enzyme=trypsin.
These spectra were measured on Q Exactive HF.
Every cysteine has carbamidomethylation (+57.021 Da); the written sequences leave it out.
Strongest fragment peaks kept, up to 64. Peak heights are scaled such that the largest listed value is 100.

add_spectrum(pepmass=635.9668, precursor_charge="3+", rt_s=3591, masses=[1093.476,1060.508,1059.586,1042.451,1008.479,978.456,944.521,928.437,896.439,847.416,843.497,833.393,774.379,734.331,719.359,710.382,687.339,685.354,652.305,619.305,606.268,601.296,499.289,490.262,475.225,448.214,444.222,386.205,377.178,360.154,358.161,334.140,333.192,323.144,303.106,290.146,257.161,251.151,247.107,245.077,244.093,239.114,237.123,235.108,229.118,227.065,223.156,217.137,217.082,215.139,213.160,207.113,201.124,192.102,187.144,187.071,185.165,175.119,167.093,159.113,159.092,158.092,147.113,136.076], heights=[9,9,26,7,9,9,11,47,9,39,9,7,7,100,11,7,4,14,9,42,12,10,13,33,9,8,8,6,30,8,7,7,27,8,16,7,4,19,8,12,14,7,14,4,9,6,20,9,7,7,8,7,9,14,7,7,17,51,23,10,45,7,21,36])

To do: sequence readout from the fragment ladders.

The neutral mass calculated from the precursor m/z 635.9668 and charge 3+ is 1904.879 Da.

y fragments, read from the C-terminus, starting with one water and one proton (19.018):
y1 175.119: +156.101 = R
y2 290.146: +115.027 = D
y3 377.178: +87.032 = S
y4 490.262: +113.084 = L/I
y5 619.305: +129.043 = E
y6 734.331: +115.026 = D
y7 847.416: +113.085 = L/I
y8 978.456: +131.040 = M
y9 1093.476: +115.020 = D
Last y ion to whole peptide (MH+): 812.41 = a stretch of undetermined residues

Starting from a proton (1.007), the b series reads from the N-terminus:
b2 257.161: +256.154 = tentatively K + Q, order unknown
b3 386.205: +129.044 = E
b4 499.289: +113.084 = L/I
b ion 685.354: +186.065 = tentatively W, or A + D, or E + G, order unknown
b ion 928.437: +243.083 = tentatively D + Q, or E + N, or G + W, order unknown

The complement of y 1093.476 lies 128.06 from b 685.354: Q

Reading, N- to C-terminus: <gap 256.154>EL<gap 186.065>QDMLDELSDR (unresolved stretches are given as masses). Any L could be I.

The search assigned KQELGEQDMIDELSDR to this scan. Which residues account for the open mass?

KQ accounts for the 256.154 gap (calc. 256.154).
GE accounts for the 186.065 gap (calc. 186.064).
Whole peptide: calculated 1904.879 Da, measured 1904.879.

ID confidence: 0.99
Fragment ions:
m/z 175.119: y1
m/z 290.146: y2
m/z 377.178: y3
m/z 490.262: y4
m/z 619.305: y5
m/z 734.331: y6
m/z 847.416: y7
m/z 978.456: y8
m/z 1093.476: y9
m/z 257.161: b2
m/z 386.205: b3
m/z 499.289: b4
m/z 685.354: b6
m/z 928.437: b8
m/z 158.092: y1-17
m/z 360.154: y3-17
m/z 237.123: y4-17^2+
m/z 601.296: y5-18
m/z 1042.451: b9-17
m/z 187.071: int. GE
m/z 201.124: int. LS
m/z 217.082: int. DE-28
m/z 227.065: int. DE-18
m/z 229.118: int. ID
m/z 244.093: int. QD
m/z 245.077: int. DE
m/z 358.161: int. IDE